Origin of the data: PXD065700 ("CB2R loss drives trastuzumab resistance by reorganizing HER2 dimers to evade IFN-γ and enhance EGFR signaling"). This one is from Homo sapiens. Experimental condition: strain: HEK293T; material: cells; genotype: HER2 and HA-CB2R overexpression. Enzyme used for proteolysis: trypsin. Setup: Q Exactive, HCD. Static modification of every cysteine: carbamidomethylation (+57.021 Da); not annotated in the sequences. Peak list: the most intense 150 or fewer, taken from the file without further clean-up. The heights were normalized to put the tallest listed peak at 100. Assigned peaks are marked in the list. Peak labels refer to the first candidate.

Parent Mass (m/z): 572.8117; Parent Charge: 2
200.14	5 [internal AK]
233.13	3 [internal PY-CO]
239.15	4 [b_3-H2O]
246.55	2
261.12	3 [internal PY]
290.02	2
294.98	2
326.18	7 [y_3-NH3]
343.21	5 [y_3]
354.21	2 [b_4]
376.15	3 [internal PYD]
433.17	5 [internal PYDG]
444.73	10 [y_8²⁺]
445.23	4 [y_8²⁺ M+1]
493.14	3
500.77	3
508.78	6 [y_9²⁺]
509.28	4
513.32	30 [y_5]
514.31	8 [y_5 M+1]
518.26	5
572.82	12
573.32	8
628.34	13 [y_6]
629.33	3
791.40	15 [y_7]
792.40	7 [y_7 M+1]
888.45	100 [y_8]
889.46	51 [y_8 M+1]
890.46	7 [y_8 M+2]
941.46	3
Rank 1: GAKPYDGIPAR, near certain
Elemental formula: C51H81N15O15
Cleavages seen: 6 of 10
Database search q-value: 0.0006
Organism: Homo sapiens
Measured neutral mass: 1143.609 Da
Order not fixed by the main ion series: G1-A2, G7-I8, P9-R11